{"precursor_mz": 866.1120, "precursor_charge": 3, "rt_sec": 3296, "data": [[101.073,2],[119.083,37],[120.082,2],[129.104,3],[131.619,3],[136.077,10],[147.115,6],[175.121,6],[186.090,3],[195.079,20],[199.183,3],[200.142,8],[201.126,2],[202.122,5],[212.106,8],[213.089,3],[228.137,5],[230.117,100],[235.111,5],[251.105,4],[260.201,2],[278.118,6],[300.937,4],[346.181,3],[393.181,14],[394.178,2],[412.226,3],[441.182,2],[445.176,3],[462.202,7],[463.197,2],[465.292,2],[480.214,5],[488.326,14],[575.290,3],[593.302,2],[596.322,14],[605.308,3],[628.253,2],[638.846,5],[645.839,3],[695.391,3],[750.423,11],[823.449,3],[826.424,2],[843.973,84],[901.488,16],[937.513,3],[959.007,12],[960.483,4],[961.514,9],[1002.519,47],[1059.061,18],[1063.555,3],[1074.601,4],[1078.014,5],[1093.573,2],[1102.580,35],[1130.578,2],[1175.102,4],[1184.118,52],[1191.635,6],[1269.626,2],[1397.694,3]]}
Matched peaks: 175.121 (y1), 488.326 (y4), 750.423 (y6), 1063.555 (y9), 638.846 (y11^2), 695.391 (y12^2), 843.973 (y15^2), 901.488 (y16^2), 959.007 (y17^2), 1002.519 (y18^2), 1059.061 (y19^2), 1102.580 (y20^2), 1184.118 (y21^2), 230.117 (b2), 393.181 (b3), 480.214 (b4), 593.302 (b5), 1093.573 (y20-18^2), 1175.102 (y21-18^2), 212.106 (b2-18), 213.089 (b2-17), 462.202 (b4-18), 575.290 (b5-18), 202.122 (a2), 201.126 (internal SL), 251.105 (internal YS), 101.073 (immonium Q), 120.082 (immonium F), 136.077 (immonium Y)
Rank 1: TQYSLSDDPSLLGRPTDFDVTIR [0.99]
Chemical formula: C113H178N30O40; Monoisotopic mass: 2595.2817 Da; Precursor mass error: +12.5 ppm; Bond coverage: 13 of 22; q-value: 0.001; From protein: Formate--tetrahydrofolate ligase (fhs, A0AAW8RBG7); Species: Carnobacterium divergens; Measured neutral mass: 2595.314 Da; Stretches of unproven order: T1-Q2, P9-L11, G13-R14, P15-D17, F18-D19, V20-I22

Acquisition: Conditions of this sample: material: bacterial cells; medium: meat simulation medium; time: exponential growth phase. Enzymatic digestion was performed using trypsin. Spectra were recorded on Q Exactive HF-X using HCD fragmentation.